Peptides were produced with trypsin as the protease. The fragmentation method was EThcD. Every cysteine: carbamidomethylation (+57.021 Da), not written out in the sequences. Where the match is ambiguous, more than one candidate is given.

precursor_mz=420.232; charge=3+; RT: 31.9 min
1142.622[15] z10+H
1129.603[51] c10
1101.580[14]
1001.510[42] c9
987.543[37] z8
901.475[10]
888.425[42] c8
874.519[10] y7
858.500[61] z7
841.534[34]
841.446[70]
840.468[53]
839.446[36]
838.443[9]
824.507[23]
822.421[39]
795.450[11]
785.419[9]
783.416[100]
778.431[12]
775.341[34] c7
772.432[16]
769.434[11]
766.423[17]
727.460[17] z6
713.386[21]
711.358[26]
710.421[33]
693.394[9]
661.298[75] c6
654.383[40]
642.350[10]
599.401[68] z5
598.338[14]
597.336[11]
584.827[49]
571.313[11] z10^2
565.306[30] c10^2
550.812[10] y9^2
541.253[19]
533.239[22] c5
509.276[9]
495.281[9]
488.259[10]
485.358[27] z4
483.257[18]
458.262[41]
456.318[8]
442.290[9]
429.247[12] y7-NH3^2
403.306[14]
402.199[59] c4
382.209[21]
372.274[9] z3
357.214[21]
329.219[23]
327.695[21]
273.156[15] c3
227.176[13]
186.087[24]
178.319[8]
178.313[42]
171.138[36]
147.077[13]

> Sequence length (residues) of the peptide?
Length: 11 residues.

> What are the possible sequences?
TGPEMQNILKK (confidence 0.99)

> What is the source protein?
Multiple inositol polyphosphate phosphatase 1 (MINPP1, Q9UNW1), residues 254 to 264.